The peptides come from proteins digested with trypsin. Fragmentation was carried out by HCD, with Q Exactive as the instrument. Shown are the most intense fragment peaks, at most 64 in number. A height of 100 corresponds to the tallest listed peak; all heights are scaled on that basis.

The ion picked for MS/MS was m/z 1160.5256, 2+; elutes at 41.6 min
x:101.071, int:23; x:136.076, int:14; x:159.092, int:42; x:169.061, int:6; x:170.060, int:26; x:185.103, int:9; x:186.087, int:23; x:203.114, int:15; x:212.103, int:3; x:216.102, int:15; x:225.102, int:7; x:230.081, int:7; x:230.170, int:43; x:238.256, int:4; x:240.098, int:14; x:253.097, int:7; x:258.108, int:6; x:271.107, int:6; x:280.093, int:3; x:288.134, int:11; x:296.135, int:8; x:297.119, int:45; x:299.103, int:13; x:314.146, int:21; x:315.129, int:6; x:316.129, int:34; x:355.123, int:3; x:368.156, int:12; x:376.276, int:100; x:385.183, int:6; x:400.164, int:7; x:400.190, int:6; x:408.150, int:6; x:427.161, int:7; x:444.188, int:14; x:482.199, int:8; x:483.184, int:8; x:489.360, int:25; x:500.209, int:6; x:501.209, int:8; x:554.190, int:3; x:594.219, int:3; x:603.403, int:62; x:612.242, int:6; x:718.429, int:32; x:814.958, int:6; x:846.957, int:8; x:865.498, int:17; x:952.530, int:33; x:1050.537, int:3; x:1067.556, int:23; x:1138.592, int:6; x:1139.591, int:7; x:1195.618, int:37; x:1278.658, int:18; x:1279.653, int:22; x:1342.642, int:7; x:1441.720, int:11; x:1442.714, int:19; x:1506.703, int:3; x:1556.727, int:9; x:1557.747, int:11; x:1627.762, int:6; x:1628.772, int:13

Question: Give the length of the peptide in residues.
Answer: Its length is 18 residues.

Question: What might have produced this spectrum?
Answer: WEQGQADYM(ox)GADSFDNIK(tmt), 0.99

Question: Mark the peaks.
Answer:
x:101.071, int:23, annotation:Q immonium; x:136.076, int:14, annotation:Y immonium; x:159.092, int:42, annotation:W immonium; x:169.061, int:6, annotation:n/a; x:170.060, int:26, annotation:n/a; x:185.103, int:9, annotation:n/a; x:186.087, int:23, annotation:int(QG); x:203.114, int:15, annotation:n/a; x:212.103, int:3, annotation:n/a; x:216.102, int:15, annotation:n/a; x:225.102, int:7, annotation:n/a; x:230.081, int:7, annotation:n/a; x:230.170, int:43, annotation:tag ion; x:238.256, int:4, annotation:n/a; x:240.098, int:14, annotation:int(EQ-18); x:253.097, int:7, annotation:n/a; x:258.108, int:6, annotation:int(EQ); x:271.107, int:6, annotation:n/a; x:280.093, int:3, annotation:n/a; x:288.134, int:11, annotation:a2; x:296.135, int:8, annotation:n/a; x:297.119, int:45, annotation:int(EQG-18); x:299.103, int:13, annotation:n/a; x:314.146, int:21, annotation:int(QGQ); x:315.129, int:6, annotation:int(EQG); x:316.129, int:34, annotation:b2; x:355.123, int:3, annotation:n/a; x:368.156, int:12, annotation:n/a; x:376.276, int:100, annotation:y1; x:385.183, int:6, annotation:int(QGQA); x:400.164, int:7, annotation:n/a; x:400.190, int:6, annotation:n/a; x:408.150, int:6, annotation:n/a; x:427.161, int:7, annotation:b3-17; x:444.188, int:14, annotation:b3; x:482.199, int:8, annotation:n/a; x:483.184, int:8, annotation:n/a; x:489.360, int:25, annotation:y2; x:500.209, int:6, annotation:n/a; x:501.209, int:8, annotation:b4; x:554.190, int:3, annotation:n/a; x:594.219, int:3, annotation:n/a; x:603.403, int:62, annotation:y3; x:612.242, int:6, annotation:b5-17; x:718.429, int:32, annotation:y4; x:814.958, int:6, annotation:n/a; x:846.957, int:8, annotation:n/a; x:865.498, int:17, annotation:y5; x:952.530, int:33, annotation:y6; x:1050.537, int:3, annotation:y7-17; x:1067.556, int:23, annotation:y7; x:1138.592, int:6, annotation:y8; x:1139.591, int:7, annotation:y8 M+1; x:1195.618, int:37, annotation:y9; x:1278.658, int:18, annotation:y10-64; x:1279.653, int:22, annotation:y10-64 M+1; x:1342.642, int:7, annotation:y10; x:1441.720, int:11, annotation:y11-64; x:1442.714, int:19, annotation:y11-64 M+1; x:1506.703, int:3, annotation:n/a; x:1556.727, int:9, annotation:n/a; x:1557.747, int:11, annotation:n/a; x:1627.762, int:6, annotation:n/a; x:1628.772, int:13, annotation:n/a